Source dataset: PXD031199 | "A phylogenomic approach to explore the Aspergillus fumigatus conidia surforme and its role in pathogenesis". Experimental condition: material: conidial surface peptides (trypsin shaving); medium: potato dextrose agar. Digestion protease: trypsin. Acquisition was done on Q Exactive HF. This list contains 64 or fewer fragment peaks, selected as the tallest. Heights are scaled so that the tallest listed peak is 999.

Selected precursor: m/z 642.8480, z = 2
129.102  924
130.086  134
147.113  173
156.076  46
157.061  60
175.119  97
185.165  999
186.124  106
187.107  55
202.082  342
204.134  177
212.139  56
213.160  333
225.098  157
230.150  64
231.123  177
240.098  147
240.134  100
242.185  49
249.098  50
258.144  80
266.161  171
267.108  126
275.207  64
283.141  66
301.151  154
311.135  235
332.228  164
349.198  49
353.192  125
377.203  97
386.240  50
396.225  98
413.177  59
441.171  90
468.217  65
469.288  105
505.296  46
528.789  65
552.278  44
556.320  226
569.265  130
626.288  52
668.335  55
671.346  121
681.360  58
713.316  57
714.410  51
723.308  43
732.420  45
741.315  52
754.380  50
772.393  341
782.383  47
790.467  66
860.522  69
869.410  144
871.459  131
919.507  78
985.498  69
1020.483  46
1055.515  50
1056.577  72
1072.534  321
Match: LVSNVTDSHKGK (confidence 0.95)
Modified residues: none; Chemical formula: C54H93N17O19; Calculated mass: 1283.6834 Da; Error: -1.5 ppm; Share of listed intensity explained: 67%; Order not shown by the fragments: L1-V2
Peaks accounted for: a2 (185.17); y1-18 (129.10); int(SN) (202.08); y7 (772.39); b2 (213.16); y10 (1072.53); y5 (556.32); y2 (204.13); y1 (147.11); int(HK) (266.16); y3 (332.23); int(SH) (225.10); int(VSN) (301.15); y1-17 (130.09); y8 (871.46); int(SHK) (353.19); y6 (671.35); y2-18 (186.12); y4 (469.29); b4-18 (396.23); int(TDSH) (441.17); y9 (985.50); int(VSN-18) (283.14); int(DSHK) (468.22); y2-17 (187.11); y10-17 (1055.52); y7-18 (754.38)